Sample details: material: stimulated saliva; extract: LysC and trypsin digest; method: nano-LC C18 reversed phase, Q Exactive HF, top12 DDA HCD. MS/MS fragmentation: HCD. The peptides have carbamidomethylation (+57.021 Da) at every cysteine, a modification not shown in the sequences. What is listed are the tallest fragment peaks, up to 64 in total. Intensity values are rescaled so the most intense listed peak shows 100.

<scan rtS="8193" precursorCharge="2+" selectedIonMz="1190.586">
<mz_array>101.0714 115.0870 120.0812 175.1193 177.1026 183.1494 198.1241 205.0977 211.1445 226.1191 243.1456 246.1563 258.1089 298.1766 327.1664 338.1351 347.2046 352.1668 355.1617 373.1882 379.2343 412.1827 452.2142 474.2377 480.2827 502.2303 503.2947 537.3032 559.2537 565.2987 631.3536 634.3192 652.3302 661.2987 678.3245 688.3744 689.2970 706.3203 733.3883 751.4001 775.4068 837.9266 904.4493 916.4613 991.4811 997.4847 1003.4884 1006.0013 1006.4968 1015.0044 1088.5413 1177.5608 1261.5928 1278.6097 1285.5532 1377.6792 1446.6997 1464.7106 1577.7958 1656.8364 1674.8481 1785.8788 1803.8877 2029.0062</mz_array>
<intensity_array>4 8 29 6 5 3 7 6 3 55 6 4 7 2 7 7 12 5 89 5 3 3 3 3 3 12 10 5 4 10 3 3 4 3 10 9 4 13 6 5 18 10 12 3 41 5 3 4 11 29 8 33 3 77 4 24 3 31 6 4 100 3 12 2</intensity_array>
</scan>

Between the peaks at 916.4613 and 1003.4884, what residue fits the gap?
For a gap of 87.0271, the match is serine (S), with residue mass 87.0320.

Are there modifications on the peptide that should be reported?
No modifications to list.

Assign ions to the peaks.
175.1193  y1+ +R
246.1563  y2+ +A
347.2046  y3+ +T
503.2947  y5+ +GV
631.3536  y6+ +Q
688.3744  y7+ +G
775.4068  y8+ +S
904.4493  y9+ +E
991.4811  y10+ +S
1177.5608  y11+ +W
1278.6097  y12+ +T
1377.6792  y13+ +V
1464.7106  y14+ +S
1577.7958  y15+ +L
1674.8481  y16+ +P
837.9266  y16++
1803.8877  y17+ +E
2029.0062  y19+ +PQ
1015.0044  y19++
1088.5413  y20++ +F
205.0977  b2+ +GF
352.1668  b3+ +F
706.3203  b6+ +PQE
916.4613  b8+ +PL
1003.4884  b9+ +S
1261.5928  y12-NH3+
1446.6997  y14-H2O+
1656.8364  y16-H2O+
1785.8788  y17-H2O+
1006.0013  y19-H2O++
1006.4968  y19-NH3++
689.2970  b6-NH3+
177.1026  a2+
678.3245  a6+
183.1494  int(PL-CO)
198.1241  int(PQ-CO)
211.1445  int(PL)
226.1191  int(PQ)
258.1089  int(QE)
298.1766  int(PLS)
355.1617  int(PQE)
373.1882  int(FPQ)
452.2142  int(PQEP)
474.2377  int(SVTW)
502.2303  int(FPQE)
565.2987  int(PQEPL)
652.3302  int(PQEPLS)
101.0714  imm(Q)
120.0812  imm(F)

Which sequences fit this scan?
#1 GFFPQEPLSVTWSESGQGVTAR [0.99]